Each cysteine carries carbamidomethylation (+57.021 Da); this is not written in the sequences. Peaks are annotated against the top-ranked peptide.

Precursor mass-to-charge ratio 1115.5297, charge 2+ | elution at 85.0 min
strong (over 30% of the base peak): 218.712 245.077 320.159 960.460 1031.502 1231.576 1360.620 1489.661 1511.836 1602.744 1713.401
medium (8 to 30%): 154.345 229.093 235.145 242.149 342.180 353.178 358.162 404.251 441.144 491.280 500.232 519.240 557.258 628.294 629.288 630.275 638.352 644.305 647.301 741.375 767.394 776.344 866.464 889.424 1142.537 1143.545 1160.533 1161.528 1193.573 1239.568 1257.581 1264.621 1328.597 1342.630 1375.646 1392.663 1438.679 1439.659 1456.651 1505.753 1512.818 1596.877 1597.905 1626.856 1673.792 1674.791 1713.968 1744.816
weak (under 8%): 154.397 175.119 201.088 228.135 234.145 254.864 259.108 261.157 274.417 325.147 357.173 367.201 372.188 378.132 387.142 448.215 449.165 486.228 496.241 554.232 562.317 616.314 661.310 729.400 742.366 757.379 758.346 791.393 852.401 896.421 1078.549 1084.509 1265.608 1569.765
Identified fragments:
y2 261.157
y4 519.240
y5 647.301
y6 776.344
y7 889.424
y8 960.460
y9 1031.502
y10 1160.533
y11 1231.576
y12 1360.620
y13 1489.661
y14 1602.744
y15 1673.792
y16 1744.816
b2 245.077
b3 358.162
b4 486.228
b5 557.258
b6 628.294
b7 741.375
y3-H2O 372.188
y5-H2O 629.288
y5-NH3 630.275
y10-H2O 1142.537
y12-H2O 1342.630
b8-H2O 852.401
internal LEQE 500.232
y10-H2O 13C 1143.545
y15 13C 1674.791
Top candidate: DELQAALEEAEAALEQEENK
Confidence in the match: strong, 90%
Close rivals: n/a
PTMs: none
Chemical formula: C92H148N24O40
Precursor error: +7.3 ppm
Explained intensity: 42%
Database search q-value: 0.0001

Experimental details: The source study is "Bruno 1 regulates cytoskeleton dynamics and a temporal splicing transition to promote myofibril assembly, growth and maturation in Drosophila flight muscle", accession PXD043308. Species sampled: Drosophila melanogaster. Sample details: material: flight muscle. Digestion enzyme: trypsin. Instrument used: Q Exactive HF. Fragmentation used: HCD.